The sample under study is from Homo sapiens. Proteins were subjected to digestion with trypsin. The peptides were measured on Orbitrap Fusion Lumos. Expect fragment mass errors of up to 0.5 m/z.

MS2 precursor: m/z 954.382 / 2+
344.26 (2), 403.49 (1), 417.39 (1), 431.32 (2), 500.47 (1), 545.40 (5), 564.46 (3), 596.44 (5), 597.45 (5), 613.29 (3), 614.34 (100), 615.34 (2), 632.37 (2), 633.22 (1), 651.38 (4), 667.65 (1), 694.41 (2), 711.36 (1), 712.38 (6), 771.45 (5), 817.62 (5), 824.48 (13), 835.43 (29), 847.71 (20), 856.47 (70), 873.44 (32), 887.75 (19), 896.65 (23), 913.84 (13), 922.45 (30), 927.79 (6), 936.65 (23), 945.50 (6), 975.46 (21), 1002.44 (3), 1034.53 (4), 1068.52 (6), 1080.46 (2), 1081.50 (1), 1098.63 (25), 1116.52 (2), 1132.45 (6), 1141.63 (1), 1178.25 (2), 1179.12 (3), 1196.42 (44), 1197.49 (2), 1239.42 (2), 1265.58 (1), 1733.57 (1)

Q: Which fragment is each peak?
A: 417.39 y3 | 564.46 y4 | 651.38 y5 | 835.43 y7 | 1002.44 y8 | 1196.42 y10 | 344.26 b1 | 431.32 b2 | 545.40 b3 | 712.38 b4 | 817.62 y7-H2O | 1098.63 y10-H3PO4 | 1265.58 y11-H3PO4 | 614.34 b4-H3PO4 | 694.41 b4-H2O | 711.36 b5-H3PO4 | 975.46 b7-H3PO4 | 1239.42 b9-H2O | 945.50 p-H2O^2 | 615.34 b4-H3PO4 isotope | 1197.49 y10 isotope

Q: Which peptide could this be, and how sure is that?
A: {"[TMT6plex]-NSNS[Phospho]PPS[Phospho]PSSM[Oxidation]NQR": 0.98}

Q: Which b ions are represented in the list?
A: b1, b2, b3 and b4.

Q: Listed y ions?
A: y3, y4, y5, y7, y8 and y10.

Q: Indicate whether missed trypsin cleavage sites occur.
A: Zero missed sites.